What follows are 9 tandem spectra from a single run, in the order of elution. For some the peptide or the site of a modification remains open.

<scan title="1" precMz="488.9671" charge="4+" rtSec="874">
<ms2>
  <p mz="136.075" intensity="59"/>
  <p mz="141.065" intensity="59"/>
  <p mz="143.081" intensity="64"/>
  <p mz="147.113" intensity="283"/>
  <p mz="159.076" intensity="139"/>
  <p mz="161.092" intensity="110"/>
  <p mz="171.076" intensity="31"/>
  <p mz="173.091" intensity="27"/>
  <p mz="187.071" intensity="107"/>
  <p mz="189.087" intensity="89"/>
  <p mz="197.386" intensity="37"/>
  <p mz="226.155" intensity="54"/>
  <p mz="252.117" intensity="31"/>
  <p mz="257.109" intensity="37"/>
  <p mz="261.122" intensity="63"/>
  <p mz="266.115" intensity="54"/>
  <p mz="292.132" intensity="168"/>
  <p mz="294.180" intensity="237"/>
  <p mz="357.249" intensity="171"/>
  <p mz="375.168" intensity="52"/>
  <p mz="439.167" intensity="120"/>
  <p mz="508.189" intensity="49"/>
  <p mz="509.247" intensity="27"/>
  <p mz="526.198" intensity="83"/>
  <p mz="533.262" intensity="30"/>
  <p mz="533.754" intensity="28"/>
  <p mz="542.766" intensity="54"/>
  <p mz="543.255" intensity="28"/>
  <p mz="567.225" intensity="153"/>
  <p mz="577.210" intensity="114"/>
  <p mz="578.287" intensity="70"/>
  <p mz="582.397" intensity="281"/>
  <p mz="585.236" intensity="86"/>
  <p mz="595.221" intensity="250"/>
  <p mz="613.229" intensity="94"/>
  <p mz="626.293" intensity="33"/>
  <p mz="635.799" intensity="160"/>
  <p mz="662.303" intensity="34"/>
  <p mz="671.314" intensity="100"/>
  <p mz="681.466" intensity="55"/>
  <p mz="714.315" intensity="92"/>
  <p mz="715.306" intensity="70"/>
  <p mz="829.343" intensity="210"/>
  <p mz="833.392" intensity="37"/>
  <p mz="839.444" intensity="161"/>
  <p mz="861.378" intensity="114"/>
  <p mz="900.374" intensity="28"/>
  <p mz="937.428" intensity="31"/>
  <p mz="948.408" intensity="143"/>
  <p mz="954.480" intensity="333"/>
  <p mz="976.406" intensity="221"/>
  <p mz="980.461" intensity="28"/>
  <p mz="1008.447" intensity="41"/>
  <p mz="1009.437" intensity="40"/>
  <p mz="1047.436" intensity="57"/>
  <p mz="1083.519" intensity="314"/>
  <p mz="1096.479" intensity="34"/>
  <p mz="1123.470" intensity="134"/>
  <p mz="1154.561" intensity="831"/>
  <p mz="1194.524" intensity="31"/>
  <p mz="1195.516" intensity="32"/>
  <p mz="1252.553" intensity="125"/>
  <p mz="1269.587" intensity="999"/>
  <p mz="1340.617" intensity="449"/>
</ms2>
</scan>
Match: no confident match
Observed mass: 1951.839 Da

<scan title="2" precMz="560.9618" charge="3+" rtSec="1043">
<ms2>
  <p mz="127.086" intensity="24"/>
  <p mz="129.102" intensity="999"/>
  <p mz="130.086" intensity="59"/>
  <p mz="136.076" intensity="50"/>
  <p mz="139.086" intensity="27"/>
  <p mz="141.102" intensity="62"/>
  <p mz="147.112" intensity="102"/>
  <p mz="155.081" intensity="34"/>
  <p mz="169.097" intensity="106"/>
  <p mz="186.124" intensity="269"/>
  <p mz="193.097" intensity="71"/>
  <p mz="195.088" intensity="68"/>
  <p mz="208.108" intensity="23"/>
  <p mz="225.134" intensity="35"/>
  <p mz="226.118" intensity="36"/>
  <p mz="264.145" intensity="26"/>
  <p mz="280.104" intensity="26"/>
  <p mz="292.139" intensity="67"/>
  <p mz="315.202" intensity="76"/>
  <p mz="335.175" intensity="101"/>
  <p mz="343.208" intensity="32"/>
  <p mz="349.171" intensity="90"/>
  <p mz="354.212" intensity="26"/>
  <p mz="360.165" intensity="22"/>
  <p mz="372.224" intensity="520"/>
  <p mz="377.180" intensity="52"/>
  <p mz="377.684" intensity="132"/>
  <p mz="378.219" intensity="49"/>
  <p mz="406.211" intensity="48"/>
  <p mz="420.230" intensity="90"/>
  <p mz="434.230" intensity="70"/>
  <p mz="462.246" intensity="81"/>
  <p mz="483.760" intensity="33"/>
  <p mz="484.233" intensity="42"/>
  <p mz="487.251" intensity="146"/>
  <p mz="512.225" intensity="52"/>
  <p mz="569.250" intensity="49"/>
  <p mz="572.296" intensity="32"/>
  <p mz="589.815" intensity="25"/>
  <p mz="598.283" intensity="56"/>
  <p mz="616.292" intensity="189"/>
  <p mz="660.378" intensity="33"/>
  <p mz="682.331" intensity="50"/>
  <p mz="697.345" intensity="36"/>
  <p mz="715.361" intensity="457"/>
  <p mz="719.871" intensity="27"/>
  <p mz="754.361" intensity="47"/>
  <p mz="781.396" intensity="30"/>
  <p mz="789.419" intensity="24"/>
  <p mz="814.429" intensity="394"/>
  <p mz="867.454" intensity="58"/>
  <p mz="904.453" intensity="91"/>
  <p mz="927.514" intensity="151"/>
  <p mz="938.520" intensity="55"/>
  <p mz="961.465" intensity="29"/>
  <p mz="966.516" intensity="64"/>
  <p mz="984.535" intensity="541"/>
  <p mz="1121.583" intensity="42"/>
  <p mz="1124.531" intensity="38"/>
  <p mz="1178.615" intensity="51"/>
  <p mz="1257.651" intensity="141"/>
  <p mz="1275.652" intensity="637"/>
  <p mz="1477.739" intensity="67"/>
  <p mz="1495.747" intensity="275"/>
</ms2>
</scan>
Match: unidentified
Observed mass: 1679.864 Da

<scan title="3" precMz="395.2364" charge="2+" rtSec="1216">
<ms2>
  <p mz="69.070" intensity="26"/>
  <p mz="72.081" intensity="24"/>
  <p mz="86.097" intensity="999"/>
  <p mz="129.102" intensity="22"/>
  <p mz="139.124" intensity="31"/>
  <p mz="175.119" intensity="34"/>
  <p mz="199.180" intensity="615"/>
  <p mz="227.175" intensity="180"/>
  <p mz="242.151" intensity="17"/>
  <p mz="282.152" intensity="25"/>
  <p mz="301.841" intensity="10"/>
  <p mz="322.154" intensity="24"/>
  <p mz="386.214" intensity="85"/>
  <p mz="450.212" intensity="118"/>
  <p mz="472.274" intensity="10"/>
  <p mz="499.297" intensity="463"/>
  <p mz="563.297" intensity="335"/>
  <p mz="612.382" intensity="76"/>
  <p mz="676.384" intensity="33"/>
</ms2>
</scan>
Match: LIALGM(ox)R [possible, 60%]; alternatively none of these [possible, 40%]
Observed mass: 788.458 Da
Fragment annotation: {"86.097": "imm L/I", "199.180": "a2", "499.297": "y5-64", "563.297": "y5", "227.175": "b2", "612.382": "y6-64", "175.119": "y1", "676.384": "y6", "282.152": "y5(2+)", "322.154": "y2", "242.151": "internal ALG"}

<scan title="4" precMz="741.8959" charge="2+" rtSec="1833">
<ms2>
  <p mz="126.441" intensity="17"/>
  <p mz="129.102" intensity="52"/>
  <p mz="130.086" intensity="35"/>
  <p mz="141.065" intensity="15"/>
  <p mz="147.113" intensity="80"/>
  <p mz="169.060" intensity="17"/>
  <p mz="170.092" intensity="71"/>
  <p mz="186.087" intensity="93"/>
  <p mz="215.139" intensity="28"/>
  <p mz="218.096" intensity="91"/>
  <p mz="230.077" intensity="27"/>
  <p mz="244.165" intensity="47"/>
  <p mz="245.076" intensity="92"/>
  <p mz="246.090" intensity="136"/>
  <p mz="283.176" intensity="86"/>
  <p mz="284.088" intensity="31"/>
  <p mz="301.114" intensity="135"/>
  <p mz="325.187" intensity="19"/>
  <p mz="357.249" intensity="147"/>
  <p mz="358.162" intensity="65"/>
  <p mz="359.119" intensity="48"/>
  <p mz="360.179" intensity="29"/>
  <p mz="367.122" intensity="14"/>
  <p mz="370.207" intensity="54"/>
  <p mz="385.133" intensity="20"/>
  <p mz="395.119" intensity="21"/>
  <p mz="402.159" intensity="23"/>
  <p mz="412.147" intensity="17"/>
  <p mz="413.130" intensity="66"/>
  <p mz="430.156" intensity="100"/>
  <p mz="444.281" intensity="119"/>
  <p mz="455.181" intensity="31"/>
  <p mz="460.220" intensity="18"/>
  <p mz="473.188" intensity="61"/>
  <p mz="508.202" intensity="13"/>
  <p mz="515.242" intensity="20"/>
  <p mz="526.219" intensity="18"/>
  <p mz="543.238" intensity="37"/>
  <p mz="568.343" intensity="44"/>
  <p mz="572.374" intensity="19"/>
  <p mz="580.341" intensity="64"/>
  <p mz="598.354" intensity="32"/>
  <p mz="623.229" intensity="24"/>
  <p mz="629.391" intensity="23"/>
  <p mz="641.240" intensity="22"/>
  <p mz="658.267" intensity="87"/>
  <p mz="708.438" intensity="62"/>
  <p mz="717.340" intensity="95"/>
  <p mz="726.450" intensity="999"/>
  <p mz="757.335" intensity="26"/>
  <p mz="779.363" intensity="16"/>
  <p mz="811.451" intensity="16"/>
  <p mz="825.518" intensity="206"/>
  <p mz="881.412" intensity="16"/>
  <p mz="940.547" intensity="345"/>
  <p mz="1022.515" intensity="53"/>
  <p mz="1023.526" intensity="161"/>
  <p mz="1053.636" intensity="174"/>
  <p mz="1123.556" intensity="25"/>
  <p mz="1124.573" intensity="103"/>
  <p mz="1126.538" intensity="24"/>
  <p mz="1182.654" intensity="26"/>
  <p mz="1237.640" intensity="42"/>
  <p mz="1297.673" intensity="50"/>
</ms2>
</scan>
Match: KDEWLDELPPLK [unlikely, 30%]; alternatively none of these [likely, 70%]
Observed mass: 1481.777 Da
Fragment annotation: {"357.249": "y3", "147.113": "y1", "129.102": "y1-18", "130.086": "y1-17", "1126.538": "b9", "515.242": "b8(2+)", "811.451": "y7"}

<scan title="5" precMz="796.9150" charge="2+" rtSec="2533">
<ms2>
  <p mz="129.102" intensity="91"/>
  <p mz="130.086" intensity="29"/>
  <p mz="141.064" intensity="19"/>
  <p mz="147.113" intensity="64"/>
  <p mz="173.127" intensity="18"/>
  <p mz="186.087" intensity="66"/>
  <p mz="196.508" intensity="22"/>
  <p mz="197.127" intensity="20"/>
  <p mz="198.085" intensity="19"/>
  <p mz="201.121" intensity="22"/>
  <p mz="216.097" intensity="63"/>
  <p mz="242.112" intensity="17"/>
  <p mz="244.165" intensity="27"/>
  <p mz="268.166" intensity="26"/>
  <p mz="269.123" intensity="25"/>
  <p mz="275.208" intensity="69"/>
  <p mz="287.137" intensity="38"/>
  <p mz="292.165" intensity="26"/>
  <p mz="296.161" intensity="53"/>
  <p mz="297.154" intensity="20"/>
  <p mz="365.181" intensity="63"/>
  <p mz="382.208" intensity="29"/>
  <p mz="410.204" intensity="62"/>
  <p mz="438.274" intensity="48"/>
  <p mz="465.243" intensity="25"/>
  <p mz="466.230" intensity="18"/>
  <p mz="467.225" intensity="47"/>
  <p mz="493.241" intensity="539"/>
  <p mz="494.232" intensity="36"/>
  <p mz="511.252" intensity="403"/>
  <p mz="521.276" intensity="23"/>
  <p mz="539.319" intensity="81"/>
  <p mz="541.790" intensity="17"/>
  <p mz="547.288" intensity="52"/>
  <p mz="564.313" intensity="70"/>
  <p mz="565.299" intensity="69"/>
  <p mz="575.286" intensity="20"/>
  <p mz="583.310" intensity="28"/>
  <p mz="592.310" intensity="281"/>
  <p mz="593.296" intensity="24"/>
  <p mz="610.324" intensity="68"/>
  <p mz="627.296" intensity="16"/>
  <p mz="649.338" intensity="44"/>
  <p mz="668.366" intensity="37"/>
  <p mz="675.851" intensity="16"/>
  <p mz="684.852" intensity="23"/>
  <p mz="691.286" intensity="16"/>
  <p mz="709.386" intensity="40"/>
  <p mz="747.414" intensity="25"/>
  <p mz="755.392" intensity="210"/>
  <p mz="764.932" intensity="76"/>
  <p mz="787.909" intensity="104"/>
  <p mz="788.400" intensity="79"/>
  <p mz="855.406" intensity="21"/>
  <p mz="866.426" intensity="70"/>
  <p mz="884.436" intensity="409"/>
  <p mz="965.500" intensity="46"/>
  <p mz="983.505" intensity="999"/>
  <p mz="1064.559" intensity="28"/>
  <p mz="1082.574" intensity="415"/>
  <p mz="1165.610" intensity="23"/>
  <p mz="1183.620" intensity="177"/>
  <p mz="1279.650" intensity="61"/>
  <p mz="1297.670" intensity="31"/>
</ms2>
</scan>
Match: unidentified
Observed mass: 1591.815 Da

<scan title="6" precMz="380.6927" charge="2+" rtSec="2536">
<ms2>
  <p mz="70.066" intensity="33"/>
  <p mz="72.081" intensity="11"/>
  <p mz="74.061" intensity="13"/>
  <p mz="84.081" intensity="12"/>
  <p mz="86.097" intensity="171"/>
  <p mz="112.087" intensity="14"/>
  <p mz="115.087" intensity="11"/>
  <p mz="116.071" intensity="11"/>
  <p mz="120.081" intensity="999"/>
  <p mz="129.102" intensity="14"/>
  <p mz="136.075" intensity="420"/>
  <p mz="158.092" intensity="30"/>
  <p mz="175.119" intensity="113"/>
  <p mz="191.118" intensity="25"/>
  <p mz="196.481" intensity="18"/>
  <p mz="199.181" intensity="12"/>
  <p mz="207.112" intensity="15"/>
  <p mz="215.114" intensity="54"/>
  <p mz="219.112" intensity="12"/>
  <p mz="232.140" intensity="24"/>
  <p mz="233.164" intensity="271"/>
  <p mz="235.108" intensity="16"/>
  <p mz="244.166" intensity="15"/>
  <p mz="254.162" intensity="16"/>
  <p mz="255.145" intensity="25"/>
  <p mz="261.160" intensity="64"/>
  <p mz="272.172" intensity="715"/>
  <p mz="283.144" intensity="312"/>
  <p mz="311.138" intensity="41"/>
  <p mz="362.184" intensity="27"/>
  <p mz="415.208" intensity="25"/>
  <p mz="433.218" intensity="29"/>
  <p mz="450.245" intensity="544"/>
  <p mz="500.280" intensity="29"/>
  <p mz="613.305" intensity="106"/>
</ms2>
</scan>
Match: no confident match
Observed mass: 759.371 Da

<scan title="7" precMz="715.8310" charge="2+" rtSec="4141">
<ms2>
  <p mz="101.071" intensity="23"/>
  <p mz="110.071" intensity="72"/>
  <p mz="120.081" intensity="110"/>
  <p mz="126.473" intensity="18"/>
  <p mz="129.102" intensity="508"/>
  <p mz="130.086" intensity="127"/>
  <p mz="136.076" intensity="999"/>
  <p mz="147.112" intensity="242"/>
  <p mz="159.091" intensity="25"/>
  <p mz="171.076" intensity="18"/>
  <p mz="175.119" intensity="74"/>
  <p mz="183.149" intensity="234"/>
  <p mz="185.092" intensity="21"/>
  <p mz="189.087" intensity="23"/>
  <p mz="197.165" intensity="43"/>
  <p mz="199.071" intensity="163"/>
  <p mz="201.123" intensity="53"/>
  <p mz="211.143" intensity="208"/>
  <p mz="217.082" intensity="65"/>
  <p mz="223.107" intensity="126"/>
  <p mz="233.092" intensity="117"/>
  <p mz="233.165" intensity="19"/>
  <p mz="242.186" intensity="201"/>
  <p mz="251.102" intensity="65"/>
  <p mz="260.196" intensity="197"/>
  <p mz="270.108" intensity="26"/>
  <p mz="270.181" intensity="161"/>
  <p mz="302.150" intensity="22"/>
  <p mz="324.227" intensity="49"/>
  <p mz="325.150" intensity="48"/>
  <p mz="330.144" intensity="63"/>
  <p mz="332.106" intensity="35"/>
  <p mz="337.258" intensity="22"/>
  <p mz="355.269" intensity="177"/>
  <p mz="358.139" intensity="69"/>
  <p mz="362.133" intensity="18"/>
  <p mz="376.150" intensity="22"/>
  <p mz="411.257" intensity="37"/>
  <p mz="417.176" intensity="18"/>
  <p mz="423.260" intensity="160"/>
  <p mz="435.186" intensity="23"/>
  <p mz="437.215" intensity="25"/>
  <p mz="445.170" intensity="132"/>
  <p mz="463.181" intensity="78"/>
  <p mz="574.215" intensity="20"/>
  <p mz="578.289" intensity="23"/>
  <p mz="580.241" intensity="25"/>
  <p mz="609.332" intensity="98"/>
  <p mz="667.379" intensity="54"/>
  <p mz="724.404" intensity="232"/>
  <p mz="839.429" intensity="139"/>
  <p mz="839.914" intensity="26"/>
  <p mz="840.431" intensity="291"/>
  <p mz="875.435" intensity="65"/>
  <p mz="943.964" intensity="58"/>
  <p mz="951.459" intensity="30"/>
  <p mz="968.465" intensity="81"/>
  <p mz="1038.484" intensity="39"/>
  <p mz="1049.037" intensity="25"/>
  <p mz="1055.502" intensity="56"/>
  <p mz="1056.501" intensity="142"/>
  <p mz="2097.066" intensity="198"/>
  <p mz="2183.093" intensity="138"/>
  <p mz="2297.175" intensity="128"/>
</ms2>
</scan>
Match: no confident match
Observed mass: 1429.647 Da

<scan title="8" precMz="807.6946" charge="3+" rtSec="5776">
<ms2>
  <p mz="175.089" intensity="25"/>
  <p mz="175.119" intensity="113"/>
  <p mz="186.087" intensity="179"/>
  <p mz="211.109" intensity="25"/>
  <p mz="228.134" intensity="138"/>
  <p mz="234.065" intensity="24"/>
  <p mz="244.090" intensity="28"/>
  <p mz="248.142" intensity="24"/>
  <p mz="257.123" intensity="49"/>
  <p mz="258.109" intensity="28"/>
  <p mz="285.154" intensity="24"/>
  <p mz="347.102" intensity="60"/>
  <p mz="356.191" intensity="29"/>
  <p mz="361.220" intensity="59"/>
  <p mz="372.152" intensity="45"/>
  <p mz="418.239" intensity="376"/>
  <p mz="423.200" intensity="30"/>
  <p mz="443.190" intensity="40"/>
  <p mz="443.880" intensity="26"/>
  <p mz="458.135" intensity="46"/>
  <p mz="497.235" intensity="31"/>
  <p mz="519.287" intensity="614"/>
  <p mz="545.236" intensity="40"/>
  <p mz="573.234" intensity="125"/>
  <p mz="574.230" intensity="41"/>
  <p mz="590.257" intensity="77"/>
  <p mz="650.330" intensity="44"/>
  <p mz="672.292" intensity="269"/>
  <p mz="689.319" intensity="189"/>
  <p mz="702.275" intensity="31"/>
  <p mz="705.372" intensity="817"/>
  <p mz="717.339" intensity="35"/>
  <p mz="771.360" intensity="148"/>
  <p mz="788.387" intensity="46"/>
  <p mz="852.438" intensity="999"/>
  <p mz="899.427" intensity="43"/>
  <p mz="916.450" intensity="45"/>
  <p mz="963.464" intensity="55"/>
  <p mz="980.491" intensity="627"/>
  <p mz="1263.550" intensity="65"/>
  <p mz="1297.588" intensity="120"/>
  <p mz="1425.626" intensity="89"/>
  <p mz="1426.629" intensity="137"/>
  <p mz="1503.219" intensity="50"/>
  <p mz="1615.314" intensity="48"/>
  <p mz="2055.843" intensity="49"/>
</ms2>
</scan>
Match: not identified
Observed mass: 2420.062 Da

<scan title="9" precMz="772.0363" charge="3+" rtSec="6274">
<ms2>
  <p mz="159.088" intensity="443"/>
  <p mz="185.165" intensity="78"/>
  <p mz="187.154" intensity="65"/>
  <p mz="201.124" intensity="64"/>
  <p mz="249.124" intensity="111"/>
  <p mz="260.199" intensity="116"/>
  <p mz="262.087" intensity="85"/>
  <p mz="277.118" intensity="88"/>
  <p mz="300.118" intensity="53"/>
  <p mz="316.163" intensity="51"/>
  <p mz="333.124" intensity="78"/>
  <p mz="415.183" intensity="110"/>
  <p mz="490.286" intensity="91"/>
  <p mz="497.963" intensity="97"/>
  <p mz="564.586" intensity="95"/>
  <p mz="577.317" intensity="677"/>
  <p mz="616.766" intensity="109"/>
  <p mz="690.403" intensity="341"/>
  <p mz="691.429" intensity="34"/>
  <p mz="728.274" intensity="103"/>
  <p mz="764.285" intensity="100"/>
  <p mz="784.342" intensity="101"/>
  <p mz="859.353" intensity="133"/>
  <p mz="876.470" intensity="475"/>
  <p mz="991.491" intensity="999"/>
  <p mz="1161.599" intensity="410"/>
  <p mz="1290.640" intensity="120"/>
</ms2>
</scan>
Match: unknown
Observed mass: 2313.087 Da

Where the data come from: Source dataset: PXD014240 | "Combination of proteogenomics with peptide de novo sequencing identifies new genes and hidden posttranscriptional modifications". The biological material was derived from Sordaria macrospora. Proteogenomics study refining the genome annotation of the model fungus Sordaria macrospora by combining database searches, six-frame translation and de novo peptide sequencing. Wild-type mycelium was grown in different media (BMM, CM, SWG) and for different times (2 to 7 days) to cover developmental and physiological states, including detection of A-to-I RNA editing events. Proteolysis was carried out with trypsin.